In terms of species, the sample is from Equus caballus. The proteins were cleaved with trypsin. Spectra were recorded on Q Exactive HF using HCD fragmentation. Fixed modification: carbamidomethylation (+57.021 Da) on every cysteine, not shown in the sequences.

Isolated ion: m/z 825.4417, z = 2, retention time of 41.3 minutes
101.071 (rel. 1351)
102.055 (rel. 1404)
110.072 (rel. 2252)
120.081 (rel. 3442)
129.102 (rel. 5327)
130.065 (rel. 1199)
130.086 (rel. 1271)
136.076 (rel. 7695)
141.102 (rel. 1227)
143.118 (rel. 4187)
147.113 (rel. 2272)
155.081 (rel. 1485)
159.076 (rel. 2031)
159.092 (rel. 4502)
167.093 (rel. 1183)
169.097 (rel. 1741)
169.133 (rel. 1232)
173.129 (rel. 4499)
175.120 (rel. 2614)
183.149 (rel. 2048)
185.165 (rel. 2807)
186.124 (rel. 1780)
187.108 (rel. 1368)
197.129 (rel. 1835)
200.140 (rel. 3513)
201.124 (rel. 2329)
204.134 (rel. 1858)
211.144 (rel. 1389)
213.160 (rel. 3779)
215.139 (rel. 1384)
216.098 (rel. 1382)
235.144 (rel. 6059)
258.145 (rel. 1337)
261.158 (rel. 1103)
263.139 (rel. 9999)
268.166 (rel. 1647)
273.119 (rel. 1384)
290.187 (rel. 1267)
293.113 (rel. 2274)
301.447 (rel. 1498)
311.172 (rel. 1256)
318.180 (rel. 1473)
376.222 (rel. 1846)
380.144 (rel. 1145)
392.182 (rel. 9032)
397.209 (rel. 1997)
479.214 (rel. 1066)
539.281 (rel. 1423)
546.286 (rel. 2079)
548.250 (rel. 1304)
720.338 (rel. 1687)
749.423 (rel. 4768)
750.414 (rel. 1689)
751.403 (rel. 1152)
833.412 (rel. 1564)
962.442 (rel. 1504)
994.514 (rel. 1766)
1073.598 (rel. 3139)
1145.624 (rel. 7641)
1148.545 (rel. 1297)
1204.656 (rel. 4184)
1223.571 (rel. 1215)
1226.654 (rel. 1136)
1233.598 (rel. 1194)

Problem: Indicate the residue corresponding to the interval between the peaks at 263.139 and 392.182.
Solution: A residue mass of 129.043, that of glutamate (E), matches the observed gap of 129.043.

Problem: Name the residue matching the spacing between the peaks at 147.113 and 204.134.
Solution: With a residue mass of 57.021, glycine (G) matches the gap of 57.021.

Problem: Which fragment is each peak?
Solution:
* 147.113 = y(1)
* 204.134 = y(2)
* 539.281 = y(5)
* 749.423 = y(7)
* 1145.624 = y(11)
* 263.139 = b(2)
* 392.182 = b(3)
* 129.102 = y(1)-H2O
* 130.086 = y(1)-NH3
* 186.124 = y(2)-H2O
* 187.108 = y(2)-NH3
* 258.145 = y(3)-NH3
* 235.144 = a(2)
* 268.166 = IPG internal
* 397.209 = EIPG internal
* 102.055 = E immonium
* 136.076 = Y immonium

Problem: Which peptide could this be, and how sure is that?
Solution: VYEIPGLEPITYAGK, secure, 99%

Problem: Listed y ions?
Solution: y1, y2, y5, y7 and y11.

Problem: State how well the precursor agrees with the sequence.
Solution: Calc. m/z 825.4429, error -1.4 ppm.

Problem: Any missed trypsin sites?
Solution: The peptide contains none.

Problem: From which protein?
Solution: Large ribosomal subunit protein mL37 (MRPL37, A0A3Q2H0L8), residues 49 to 63.